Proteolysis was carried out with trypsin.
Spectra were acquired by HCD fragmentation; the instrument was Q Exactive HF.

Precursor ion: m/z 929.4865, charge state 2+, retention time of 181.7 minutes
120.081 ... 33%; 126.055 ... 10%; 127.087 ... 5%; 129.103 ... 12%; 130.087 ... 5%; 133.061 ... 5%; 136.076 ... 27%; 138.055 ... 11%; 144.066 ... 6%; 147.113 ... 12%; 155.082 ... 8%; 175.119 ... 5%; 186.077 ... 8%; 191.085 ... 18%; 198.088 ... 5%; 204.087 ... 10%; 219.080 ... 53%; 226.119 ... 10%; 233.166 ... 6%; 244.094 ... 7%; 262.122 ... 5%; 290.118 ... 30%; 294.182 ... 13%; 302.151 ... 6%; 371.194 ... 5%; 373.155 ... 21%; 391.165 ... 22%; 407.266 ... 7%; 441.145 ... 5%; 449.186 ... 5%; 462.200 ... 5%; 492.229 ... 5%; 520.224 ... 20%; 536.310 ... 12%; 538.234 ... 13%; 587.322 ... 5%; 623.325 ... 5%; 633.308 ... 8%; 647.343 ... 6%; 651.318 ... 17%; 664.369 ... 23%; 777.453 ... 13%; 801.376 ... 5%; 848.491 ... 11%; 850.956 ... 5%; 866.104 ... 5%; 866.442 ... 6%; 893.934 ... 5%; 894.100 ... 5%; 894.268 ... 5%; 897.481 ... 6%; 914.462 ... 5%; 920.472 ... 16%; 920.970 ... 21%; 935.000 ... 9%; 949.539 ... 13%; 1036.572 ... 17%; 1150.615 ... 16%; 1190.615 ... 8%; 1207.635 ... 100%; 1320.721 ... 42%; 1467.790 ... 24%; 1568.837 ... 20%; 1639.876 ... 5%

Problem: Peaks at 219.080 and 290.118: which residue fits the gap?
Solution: Peak-to-peak difference 71.038; matches alanine (A), residue mass 71.037.

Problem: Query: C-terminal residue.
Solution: Lysine, written K.

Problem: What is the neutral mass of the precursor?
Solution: It comes to 1856.958 Da, via (m/z − 1.00728) × 2.

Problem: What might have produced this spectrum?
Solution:
- M[Oxidation]AATFIGNSTAIQELFK (confidence 90%)

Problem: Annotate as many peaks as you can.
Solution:
120.081 imm(F)
129.103 y1-H2O
130.087 y1-NH3
147.113 y1
155.082 b2-CH4SO
191.085 a2
219.080 b2
226.119 b3-CH4SO
262.122 a3
290.118 b3
294.182 y2
371.194 internal IQE
373.155 b4-H2O
391.165 b4
407.266 y3
520.224 b5-H2O
536.310 y4
538.234 b5
587.322 b6-CH4SO
623.325 a6
633.308 b6-H2O
647.343 y5-NH3
651.318 b6
664.369 y5
777.453 y6
848.491 y7
897.481 precursor-CH4SO(2+)
920.472 precursor-H2O(2+)
920.970 precursor-NH3(2+)
949.539 y8
1036.572 y9
1150.615 y10
1190.615 y11-NH3
1207.635 y11
1320.721 y12
1467.790 y13
1568.837 y14
1639.876 y15

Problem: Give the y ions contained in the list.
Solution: y1, y2, y3, y4, y5, y6, y7, y8, y9, y10, y11, y12, y13, y14 and y15.

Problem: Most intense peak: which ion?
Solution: The peak at m/z 1207.635 is assigned to y11, which represents the last 11 residues (GNSTAIQELFK), charge 1+.

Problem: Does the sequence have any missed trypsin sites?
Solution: Count: 0.